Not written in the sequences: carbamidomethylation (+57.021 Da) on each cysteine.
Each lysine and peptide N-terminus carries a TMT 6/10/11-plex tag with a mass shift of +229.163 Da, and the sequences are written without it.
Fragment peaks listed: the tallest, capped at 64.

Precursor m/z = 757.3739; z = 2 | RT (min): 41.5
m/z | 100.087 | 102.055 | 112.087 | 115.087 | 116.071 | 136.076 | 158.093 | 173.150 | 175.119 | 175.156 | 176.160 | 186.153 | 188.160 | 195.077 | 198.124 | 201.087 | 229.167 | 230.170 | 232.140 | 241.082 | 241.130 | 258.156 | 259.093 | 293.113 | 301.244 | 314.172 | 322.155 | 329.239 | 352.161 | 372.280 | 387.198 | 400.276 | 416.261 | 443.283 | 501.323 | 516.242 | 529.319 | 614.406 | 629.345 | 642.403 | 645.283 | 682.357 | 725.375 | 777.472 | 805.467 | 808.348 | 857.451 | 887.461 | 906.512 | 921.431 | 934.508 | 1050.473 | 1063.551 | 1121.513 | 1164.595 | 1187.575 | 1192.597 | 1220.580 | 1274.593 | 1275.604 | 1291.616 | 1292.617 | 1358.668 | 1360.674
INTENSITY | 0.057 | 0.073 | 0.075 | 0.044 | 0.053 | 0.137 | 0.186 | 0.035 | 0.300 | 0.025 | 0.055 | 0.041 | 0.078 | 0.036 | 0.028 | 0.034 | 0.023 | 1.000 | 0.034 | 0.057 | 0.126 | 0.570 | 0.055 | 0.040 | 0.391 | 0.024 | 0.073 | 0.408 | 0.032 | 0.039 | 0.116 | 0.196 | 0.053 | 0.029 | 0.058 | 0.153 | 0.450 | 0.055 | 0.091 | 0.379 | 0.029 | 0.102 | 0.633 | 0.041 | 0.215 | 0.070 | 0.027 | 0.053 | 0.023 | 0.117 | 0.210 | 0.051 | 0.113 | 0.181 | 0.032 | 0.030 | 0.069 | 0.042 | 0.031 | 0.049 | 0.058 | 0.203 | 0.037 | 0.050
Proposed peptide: VAELYEEEM(+15.99)R
Estimated confidence: 99%
Modifications: oxidation on M9 | Theoretical neutral mass: 1512.7333 Da | Precursor mass error: -0.0 ppm | Intensity explained: 79% | Protein: Desmin (Des, P31001) | Location: 150-159
Annotated peaks:
immonium E	102.06
immonium R-NH3	112.09
immonium Y	136.08
y1-NH3	158.09
y1	175.12
tag ion	230.17
y2-CH4SO	258.16
a1	301.24
internal AEL	314.17
y2	322.16
b1	329.24
a2	372.28
y3-CH4SO	387.20
b2	400.28
a3	501.32
y4-CH4SO	516.24
b3	529.32
a4	614.41
b4	642.40
y5-CH4SO	645.28
p-CH4SO^2+	725.38
a5	777.47
b5	805.47
y6-CH4SO	808.35
a6	906.51
y7-CH4SO	921.43
b6	934.51
y8-CH4SO	1050.47
b7	1063.55
y9-CH4SO	1121.51
a8	1164.60
b8	1192.60

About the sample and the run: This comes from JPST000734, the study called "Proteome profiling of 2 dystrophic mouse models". Organism(s): Mus musculus. Conditions of this sample: strain: C57BL/6 background; material: tibialis anterior muscle; health: mixed: healthy and Duchenne muscular dystrophy models; time: 16 weeks of age; multiplexed genotypes: wild type, mdx, mdx52 (3 mice each); fraction: IEF fraction 23. Digestion enzyme: trypsin. Mass spectrometer Q Exactive, fragmentation HCD.